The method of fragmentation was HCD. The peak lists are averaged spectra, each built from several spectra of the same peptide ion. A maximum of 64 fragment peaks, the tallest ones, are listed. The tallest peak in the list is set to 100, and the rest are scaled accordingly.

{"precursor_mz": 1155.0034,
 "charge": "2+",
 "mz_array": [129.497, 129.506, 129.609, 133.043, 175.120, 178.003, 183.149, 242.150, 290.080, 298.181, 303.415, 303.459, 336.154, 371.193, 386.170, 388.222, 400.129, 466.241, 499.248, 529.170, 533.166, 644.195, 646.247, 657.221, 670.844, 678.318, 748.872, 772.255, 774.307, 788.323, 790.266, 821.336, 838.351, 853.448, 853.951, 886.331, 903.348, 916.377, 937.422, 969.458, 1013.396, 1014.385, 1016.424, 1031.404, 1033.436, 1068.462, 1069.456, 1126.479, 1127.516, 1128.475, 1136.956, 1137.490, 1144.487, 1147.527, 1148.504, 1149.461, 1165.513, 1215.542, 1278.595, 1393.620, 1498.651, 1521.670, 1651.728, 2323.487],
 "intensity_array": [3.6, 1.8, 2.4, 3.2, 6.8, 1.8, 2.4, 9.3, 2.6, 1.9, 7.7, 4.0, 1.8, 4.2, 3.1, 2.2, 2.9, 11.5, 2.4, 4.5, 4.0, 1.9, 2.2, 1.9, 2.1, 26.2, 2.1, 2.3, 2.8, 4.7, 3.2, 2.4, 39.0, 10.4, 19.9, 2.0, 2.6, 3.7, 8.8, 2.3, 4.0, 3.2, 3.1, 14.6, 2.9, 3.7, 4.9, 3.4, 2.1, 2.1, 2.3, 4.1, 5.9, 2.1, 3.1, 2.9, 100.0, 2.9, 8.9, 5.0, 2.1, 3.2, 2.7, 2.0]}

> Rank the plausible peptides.
IQEQC(cam)EQDIPMVC(cam)PDYQR [99%]

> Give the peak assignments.
| m/z | ion |
|---|---|
| 1165.513 | y(9) |
| 838.351 | y(6) |
| 678.318 | y(5) |
| 1031.404 | b(8) |
| 466.241 | y(3) |
| 242.150 | b(2) |
| 1278.595 | y(10) |
| 937.422 | y(7) |
| 175.120 | y(1) |
| 1144.487 | b(9) |
| 1393.620 | y(11) |
| 1069.456 | y(8) 13C |
| 788.323 | b(6) |
| 371.193 | b(3) |
| 533.166 | internal-C(cam)EQD |
| 1013.396 | b(8)-H2O |
| 916.377 | b(7) |
| 1068.462 | y(8) |
| 1126.479 | b(9)-H2O |
| 133.043 | imm(C(cam)) |
| 1521.670 | y(12) |
| 1014.385 | b(8)-NH3 |
| 1148.504 | y(9)-NH3 |
| 386.170 | internal-QEQ |
| 290.080 | internal-C(cam)E |
| 499.248 | b(4) |
| 821.336 | y(6)-NH3 |

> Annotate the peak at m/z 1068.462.
The annotation at m/z 1068.462 is y(8), which stands for the last 8 residues (MVCPDYQR), charge 1+.

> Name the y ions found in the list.
y1, y3, y5, y6, y7, y8, y9, y10, y11 and y12.